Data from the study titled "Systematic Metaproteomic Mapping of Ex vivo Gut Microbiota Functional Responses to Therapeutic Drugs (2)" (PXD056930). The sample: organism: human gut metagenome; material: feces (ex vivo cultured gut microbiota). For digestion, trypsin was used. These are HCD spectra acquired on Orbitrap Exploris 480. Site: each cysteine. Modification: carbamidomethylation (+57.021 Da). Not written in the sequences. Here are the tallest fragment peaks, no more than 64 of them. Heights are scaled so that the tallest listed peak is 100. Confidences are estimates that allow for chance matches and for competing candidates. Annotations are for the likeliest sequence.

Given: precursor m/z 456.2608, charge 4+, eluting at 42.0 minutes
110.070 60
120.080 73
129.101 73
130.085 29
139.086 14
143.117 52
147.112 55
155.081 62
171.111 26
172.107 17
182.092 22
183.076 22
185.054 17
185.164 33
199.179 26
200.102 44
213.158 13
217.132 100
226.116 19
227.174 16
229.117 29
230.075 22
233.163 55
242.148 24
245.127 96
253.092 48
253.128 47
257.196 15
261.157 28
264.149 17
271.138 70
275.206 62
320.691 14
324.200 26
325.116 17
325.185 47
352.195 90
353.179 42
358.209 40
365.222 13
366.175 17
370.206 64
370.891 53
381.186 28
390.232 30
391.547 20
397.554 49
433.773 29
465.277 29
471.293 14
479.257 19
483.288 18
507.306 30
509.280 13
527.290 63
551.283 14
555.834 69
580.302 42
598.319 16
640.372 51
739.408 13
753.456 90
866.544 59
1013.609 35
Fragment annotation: {"110.070": "Imm-H", "120.080": "Imm-F", "129.101": "y_1-H2O", "130.085": "y_1-NH3", "143.117": "int. AV-CO", "147.112": "y_1", "171.111": "int. AV", "172.107": "a_2", "182.092": "b_2-H2O", "183.076": "b_2-NH3", "185.164": "int. VL-CO", "199.179": "int. IL-CO", "200.102": "b_2", "213.158": "int. VL", "217.132": "int. PF-CO", "227.174": "int. IL", "229.117": "int. LD", "230.075": "int. DN", "233.163": "int. FI-CO", "242.148": "int. AAV", "245.127": "int. PF", "253.092": "int. HD", "253.128": "b_3-H2O", "257.196": "y_2-H2O", "261.157": "int. FI", "264.149": "y_4++", "271.138": "b_3", "275.206": "y_2", "320.691": "y_5++", "352.195": "b_4-H2O", "353.179": "b_4-NH3", "358.209": "int. PFI", "366.175": "int. LHD", "370.206": "b_4", "370.891": "y_9+++", "381.186": "int. HDK", "390.232": "y_3", "433.773": "y_7++", "465.277": "b_5-H2O", "471.293": "int. PFIL", "479.257": "int. LLHD", "483.288": "b_5", "507.306": "y_8++", "509.280": "y_4-H2O", "527.290": "y_4", "555.834": "y_9++", "580.302": "b_6-H2O", "598.319": "b_6", "640.372": "y_5", "753.456": "y_6", "866.544": "y_7", "1013.609": "y_8"}
Ranking:
#1 QAAVLDNPFILLHDKK (near certain, 99%)
Calculated mass: 1821.0149 Da
Mass error: -0.4 ppm
Cleavages seen: 14 of 15
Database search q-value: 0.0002
Measured neutral mass: 1821.014 Da
Order not shown by the fragments: Q1-A2